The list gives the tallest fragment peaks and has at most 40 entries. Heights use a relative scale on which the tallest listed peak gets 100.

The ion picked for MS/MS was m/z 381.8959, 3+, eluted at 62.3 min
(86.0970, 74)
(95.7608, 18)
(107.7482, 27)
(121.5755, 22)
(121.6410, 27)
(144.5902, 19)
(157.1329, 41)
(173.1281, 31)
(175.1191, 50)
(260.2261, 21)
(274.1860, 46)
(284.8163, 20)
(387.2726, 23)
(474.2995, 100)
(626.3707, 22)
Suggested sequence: AILSDAVSLVR
Certainty: high, 90%
Next best: none
Mass error: -0.0 ppm; Explained intensity: 62%; From protein: linoleate 8R-lipoxygenase (ASPBRDRAFT_127895, A0A1L9UH05); Protein positions: 557-567; Species: Aspergillus brasiliensis; Order taken from the database: A1-V7
Annotation: imm. L/I 86.0970 | a2 157.1329 | y1 175.1191 | y2 274.1860 | y3 387.2726 | y4 474.2995

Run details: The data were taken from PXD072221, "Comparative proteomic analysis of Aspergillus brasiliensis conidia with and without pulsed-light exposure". Sampled organism(s): Aspergillus brasiliensis CBS 101740. Peptides were produced with trypsin as the protease. The instrument used was Q Exactive HF.